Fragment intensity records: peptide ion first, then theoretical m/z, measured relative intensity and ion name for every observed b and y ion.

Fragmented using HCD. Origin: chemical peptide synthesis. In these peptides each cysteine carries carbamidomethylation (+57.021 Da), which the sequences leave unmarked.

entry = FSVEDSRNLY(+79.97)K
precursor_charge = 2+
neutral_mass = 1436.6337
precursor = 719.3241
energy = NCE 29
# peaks
147.113:280(y1)  235.108:350(b2)  334.176:40(b3)  390.142:549(y2)  430.705:90(y6++)  463.219:100(b4)  468.215:70(b8++)  488.218:90(y7++)  503.227:70(y3)  524.757:60(b9++)
552.740:220(y8++)  578.246:110(b5)  602.274:999(y9++)  617.269:120(y4)  645.790:939(y10++)  773.371:30(y5)  821.379:100(b7)  860.403:519(y6)  935.422:160(b8)  975.430:440(y7)
1048.506:460(b9)  1104.472:480(y8)  1203.541:350(y9)  1290.573:150(y10)  1291.535:450(b10)

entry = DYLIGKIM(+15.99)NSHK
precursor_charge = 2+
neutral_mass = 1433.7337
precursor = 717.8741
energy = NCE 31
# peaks
147.113:123(y1)  279.098:999(b2)  284.172:70(y2)  371.204:35(y3)  392.182:754(b3)  437.234:35(y7++)  465.745:140(y8++)  485.247:70(y4)  505.266:70(b4)  522.287:210(y9++)
562.287:35(b5)  578.829:158(y10++)  632.282:123(y5)  644.821:35(b11++)  660.361:88(y11++)  745.366:193(y6)  803.466:53(b7)  873.461:88(y7)  930.483:648(y8)  1043.567:280(y9)
1151.577:18(b10)  1156.651:35(y10)  1288.635:18(b11)

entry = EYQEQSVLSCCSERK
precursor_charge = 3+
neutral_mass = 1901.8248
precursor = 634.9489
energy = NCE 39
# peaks
147.113:230(y1)  293.113:30(b2)  303.214:200(y2)  340.163:30(y5++)  420.179:110(y6++)  432.257:50(y3)  463.695:280(y7++)  519.289:180(y4)  520.237:190(y8++)  550.214:30(b4)
569.771:40(y9++)  613.287:60(y10++)  677.316:30(y11++)  679.319:350(y5)  839.350:330(y6)  926.382:999(y7)  1039.466:619(y8)  1138.534:120(y9)  1225.566:180(y10)

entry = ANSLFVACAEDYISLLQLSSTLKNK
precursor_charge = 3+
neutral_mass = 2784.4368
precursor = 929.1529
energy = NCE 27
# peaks
147.113:20(y1)  186.087:140(b2)  261.156:90(y2)  273.119:280(b3)  386.203:90(b4)  389.251:40(y3)  502.335:30(y4)  533.272:100(b5)  603.382:20(y5)  632.340:70(b6)
690.414:50(y6)  703.377:30(b7)  777.446:110(y7)  804.472:40(y14++)  861.985:40(y15++)  863.408:10(b8)  890.531:90(y8)  926.507:100(y16++)  962.025:180(y17++)  1018.589:100(y9)
1042.041:380(y18++)  1077.559:999(y19++)  1127.093:709(y20++)  1131.673:110(y10)  1200.628:649(y21++)  1244.757:30(y11)  1257.170:80(y22++)  1300.686:80(y23++)  1331.789:190(y12)  1444.873:70(y13)
1607.937:40(y14)  1722.964:20(y15)  1923.043:10(y17)

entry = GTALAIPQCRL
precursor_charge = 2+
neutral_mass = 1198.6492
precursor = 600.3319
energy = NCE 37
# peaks
132.102:40(y1)  159.076:30(b2)  230.114:70(b3)  288.203:10(y2)  337.176:60(y5++)  343.198:40(b4)  414.235:100(b5)  448.234:30(y3)  576.292:30(y4)  673.345:999(y5)
786.429:250(y6)  857.466:340(y7)  970.550:70(y8)  1041.587:40(y9)

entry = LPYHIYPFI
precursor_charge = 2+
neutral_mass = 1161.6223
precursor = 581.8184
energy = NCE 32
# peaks
132.102:360(y1)  211.144:50(b2)  279.170:210(y2)  312.679:20(b5++)  374.207:10(b3)  376.223:300(y3)  394.211:140(b6++)  442.737:90(b7++)  511.266:529(b4)  539.286:60(y4)
624.350:460(b5)  787.414:999(b6)  884.466:50(b7)  1031.535:170(b8)  1049.546:40(y8)

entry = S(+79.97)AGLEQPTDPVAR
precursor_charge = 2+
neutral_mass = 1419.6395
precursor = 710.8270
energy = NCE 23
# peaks
175.119:20(y1)  239.043:20(b2)  246.156:20(y2)  296.064:90(b3)  378.206:30(y7++)  409.148:70(b4)  442.277:170(y4)  506.757:30(y9++)  538.191:70(b5)  557.304:30(y5)
563.299:60(y10++)  591.809:70(y11++)  658.352:20(y6)  666.249:70(b6)  755.405:999(y7)  864.350:10(b8)  883.463:400(y8)  979.377:10(b9)  1012.506:280(y9)  1125.590:30(y10)